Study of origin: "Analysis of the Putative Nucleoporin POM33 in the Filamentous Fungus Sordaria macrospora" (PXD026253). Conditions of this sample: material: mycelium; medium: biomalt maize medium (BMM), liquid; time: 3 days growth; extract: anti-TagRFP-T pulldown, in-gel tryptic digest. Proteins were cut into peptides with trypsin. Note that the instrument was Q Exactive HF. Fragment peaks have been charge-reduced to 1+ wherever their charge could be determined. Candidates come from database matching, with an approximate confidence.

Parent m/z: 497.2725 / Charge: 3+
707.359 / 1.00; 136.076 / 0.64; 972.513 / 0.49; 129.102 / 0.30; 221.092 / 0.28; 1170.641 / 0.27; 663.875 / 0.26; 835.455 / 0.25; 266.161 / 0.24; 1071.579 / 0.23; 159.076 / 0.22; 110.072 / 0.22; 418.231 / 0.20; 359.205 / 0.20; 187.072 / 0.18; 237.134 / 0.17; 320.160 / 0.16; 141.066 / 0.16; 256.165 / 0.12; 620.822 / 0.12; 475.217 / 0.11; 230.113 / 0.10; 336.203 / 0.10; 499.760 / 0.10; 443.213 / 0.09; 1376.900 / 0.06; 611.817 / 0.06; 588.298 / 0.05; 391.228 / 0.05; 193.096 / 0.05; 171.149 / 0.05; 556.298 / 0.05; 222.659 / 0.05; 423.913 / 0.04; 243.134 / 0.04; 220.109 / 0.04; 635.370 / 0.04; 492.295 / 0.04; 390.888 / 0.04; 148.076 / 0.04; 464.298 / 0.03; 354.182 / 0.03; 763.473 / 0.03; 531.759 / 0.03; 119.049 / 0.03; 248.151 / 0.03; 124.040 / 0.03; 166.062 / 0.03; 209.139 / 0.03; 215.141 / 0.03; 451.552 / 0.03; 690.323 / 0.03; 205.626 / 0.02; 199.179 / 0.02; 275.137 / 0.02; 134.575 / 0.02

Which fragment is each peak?
y3 +PSR at 359.205; y6 +PNH at 707.359; y6^2 at 354.182; y7 +K at 835.455; y7^2 at 418.231; y8 +H at 972.513; y9 +V at 1071.579; y10 +V at 1170.641; y10^3 at 390.888; y11^2 +V at 635.370; y11^3 at 423.913; y12^2 +G at 663.875; b2 +YG at 221.092; b3 +V at 320.160; a2 at 193.096; int(VH-CO) at 209.139; int(VH) at 237.134; int(GVV) at 256.165; int(HK) at 266.161; int(VVH) at 336.203; int(VVHK) at 464.298; Imm-H at 110.072; Imm-Y at 136.076

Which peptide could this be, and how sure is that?
YGVVVHKPNHPSR
How sure: firm, 99%